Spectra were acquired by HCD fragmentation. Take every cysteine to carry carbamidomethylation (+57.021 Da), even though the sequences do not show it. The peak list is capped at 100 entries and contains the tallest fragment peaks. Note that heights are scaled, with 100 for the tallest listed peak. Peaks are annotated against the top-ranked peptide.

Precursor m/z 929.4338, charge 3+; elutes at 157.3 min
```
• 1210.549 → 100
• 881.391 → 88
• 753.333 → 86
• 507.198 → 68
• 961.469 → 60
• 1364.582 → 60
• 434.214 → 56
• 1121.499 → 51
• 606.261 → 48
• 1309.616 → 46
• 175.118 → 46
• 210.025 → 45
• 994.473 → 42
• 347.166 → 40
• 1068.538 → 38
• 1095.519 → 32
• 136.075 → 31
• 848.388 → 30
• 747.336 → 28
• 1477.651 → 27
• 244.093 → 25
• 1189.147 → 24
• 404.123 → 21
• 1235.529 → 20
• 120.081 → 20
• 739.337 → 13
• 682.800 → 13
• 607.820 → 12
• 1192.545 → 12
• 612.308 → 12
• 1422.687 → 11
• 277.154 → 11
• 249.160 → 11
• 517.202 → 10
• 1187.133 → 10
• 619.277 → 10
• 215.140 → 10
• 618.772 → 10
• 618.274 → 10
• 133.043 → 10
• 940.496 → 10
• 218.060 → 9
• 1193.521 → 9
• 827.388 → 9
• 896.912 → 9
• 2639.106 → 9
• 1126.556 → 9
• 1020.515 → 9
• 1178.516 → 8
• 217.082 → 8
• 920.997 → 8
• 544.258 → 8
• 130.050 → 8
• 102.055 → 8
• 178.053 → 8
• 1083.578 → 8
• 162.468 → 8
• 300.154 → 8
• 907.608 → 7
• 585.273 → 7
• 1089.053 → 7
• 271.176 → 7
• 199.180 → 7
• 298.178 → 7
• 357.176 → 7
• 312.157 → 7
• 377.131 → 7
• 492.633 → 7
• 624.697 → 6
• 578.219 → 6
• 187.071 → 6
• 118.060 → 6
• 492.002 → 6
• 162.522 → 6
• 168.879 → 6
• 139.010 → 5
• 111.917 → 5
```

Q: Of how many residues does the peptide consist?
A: 24 amino acid residues.

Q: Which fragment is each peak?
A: imm(E) at 102.055, imm(F) at 120.081, imm(C(cam)) at 133.043, imm(Y) at 136.075, y1 at 175.118, GE internal at 187.071, TL internal at 215.140, SE internal at 217.082, CG internal at 218.060, GGE internal at 244.093, GEL internal at 300.154, y3 at 347.166, GGEL internal at 357.176, CGGE internal at 404.123, b3 at 434.214, y4 at 507.198, y5 at 606.261, b11^2+ at 618.274, b11^2+ isotope at 618.772, b11^2+ 2nd isotope at 619.277, b12^2+ at 682.800, b13^2+ at 739.337, b6 at 747.336, y6 at 753.333, b7 at 848.388, y7 at 881.391, b16^2+ at 896.912, b8 at 961.469, y8 at 994.473, y9 at 1095.519, b9 at 1121.499, b10 at 1178.516, y10-18 at 1192.545, y10-17 at 1193.521, y10 at 1210.549, b11 at 1235.529, y11 at 1309.616, b12 at 1364.582, y12 at 1422.687, b13 at 1477.651

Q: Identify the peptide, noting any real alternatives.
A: (+43.01)-AYRPSETLCGGELVDTLQFVCGDR
Probability: 0.99